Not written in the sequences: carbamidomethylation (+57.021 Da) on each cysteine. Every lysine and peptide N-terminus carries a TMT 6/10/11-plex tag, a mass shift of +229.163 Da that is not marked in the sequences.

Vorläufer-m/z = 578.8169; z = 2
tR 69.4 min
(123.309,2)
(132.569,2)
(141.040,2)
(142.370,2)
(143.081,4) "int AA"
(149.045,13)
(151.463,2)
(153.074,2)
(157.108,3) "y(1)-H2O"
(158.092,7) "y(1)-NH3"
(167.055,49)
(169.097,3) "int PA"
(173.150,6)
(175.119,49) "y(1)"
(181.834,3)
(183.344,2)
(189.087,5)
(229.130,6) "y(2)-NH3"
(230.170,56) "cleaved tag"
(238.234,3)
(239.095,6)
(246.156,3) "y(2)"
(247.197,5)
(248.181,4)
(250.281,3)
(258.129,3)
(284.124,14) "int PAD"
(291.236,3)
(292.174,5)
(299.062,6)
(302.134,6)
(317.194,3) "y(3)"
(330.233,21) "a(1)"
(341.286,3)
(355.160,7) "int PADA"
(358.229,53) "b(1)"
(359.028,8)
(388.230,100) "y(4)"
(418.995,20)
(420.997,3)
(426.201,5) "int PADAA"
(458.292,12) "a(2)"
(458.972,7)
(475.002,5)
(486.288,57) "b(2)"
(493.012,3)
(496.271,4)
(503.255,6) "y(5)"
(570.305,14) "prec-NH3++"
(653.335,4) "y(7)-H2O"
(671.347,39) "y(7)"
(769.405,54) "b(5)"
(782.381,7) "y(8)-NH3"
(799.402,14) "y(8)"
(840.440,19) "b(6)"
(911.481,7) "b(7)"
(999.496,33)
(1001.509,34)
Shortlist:
* QQPADAAAR, probability 0.99
Chemical formula: C45[13C]4H82N15[15N]O16
Precursor mass error: -0.6 ppm
Backbone bonds with an ion: 7 of 8
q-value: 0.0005
Order not shown by the fragments: P3-A4

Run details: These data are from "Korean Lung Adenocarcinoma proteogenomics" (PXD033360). Organism(s): Homo sapiens. Digested with trypsin. Recorded with HCD fragmentation (instrument: Q Exactive).